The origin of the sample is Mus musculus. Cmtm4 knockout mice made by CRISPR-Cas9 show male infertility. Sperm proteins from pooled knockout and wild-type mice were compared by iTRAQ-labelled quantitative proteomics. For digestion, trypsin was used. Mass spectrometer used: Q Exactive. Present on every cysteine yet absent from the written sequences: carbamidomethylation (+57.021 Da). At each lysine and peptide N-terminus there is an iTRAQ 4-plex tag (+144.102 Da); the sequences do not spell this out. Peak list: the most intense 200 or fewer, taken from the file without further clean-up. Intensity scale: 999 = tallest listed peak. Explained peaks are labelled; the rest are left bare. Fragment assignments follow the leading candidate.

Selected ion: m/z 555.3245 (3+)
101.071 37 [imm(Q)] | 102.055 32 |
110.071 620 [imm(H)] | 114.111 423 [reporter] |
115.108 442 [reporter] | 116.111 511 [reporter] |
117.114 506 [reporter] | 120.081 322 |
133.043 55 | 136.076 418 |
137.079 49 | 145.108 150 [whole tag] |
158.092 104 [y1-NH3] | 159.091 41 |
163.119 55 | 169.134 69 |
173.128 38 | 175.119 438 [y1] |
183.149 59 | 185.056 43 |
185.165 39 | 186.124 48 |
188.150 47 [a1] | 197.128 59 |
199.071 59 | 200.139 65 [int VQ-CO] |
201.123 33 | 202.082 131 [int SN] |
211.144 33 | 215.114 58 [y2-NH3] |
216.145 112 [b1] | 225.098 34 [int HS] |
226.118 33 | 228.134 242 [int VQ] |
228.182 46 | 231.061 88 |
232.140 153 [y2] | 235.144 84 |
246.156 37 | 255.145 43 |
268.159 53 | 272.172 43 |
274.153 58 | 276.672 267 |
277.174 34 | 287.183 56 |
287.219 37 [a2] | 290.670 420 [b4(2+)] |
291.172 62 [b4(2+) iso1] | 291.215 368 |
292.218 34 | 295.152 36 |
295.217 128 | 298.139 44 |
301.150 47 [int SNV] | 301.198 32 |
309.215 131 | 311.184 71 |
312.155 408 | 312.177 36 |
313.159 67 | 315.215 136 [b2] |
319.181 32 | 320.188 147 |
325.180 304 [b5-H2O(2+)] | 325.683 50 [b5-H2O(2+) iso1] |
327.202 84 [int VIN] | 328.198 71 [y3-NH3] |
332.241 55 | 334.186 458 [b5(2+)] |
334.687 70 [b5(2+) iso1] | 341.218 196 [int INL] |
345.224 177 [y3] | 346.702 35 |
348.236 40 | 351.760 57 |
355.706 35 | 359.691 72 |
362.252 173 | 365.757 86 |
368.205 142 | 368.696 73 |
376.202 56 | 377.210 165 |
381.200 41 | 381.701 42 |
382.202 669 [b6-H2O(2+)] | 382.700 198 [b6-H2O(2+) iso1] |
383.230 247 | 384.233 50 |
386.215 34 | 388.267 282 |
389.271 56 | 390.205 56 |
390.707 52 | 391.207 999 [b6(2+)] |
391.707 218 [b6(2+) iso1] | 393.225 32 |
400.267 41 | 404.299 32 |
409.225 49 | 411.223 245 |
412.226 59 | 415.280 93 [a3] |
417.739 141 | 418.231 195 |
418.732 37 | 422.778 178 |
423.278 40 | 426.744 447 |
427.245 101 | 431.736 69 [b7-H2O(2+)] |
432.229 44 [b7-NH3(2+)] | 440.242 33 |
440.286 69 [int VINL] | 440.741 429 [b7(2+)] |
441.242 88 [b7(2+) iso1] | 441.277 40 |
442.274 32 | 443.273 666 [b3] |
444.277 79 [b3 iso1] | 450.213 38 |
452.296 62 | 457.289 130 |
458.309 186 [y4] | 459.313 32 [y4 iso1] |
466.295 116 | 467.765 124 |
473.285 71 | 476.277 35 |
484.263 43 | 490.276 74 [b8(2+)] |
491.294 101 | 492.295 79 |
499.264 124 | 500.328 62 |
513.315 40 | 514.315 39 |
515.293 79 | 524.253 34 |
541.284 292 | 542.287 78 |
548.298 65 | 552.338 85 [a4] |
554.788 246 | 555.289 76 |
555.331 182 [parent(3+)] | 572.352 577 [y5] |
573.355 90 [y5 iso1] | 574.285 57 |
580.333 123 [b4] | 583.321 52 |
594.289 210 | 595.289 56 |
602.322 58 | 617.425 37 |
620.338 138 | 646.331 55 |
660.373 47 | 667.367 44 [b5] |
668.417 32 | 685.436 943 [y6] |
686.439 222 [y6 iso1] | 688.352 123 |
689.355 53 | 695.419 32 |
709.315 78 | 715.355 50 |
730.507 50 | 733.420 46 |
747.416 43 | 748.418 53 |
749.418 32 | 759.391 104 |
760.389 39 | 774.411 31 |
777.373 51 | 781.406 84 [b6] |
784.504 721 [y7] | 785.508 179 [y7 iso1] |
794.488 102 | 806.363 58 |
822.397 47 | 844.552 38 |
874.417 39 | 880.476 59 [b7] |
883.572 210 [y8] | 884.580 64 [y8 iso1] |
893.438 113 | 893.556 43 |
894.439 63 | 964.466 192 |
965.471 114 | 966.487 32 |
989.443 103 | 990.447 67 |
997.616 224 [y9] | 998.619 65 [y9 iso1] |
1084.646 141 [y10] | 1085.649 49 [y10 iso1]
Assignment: AVQHSNVVINLIGR
ID confidence: fairly confident
Modified residues: only the fixed ones; Theoretical neutral mass: 1662.9651 Da; Cleavages seen: 13 of 13; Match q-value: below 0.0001; Source protein: NADH dehydrogenase [ubiquinone] 1 alpha subcomplex subunit 9, mitochondrial (Ndufa9, Q9DC69); Observed mass: 1662.952 Da